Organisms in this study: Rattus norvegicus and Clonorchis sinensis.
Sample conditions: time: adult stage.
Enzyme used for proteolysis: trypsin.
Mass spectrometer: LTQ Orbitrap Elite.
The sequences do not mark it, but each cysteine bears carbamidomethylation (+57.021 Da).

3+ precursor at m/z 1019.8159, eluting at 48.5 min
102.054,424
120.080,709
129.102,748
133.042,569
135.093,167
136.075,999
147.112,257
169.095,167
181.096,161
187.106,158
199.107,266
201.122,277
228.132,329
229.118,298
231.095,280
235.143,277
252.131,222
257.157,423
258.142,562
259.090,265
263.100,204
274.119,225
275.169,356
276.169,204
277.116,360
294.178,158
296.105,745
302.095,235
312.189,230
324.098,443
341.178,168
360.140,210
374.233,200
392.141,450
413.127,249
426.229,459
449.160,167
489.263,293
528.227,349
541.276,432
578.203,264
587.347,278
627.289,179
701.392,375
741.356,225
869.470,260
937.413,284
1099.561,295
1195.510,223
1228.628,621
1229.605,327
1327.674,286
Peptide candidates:
1. KFPTINPATEEVICYVEEGDFEDVQK (confidence 0.90)
Molecular formula: C136H205N31O47S
Calculated mass: 3056.4325 Da
Intensity explained: 64%
Bond coverage: 13 of 25
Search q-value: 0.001
From protein: Retinal dehydrogenase 1 (CSKR_102854, A0A8T1MQM8)
Location: 26-51
Order not shown by the fragments: K1-F2, P3-I5, P7-A8, T9-E10, I13-V16, G19-E22
Fragment assignments: immonium E 102.054, immonium F 120.080, y1-H2O 129.102, immonium C(cam) 133.042, immonium Y 136.075, y1 147.112, y2-H2O 257.157, y2-NH3 258.142, y2 275.169, b2 276.169, b5²⁺ 294.178, internal EGD 302.095, internal PTI 312.189, y3 374.233, internal DFE 392.141, internal PTIN 426.229, internal EGDF 449.160, y4 489.263, internal PATEE 528.227, b10-H2O²⁺ 541.276, b5 587.347, internal PATEEV 627.289, b6 701.392, b8 869.470, y8 937.413, b10 1099.561, y10 1195.510, b11 1228.628, b12 1327.674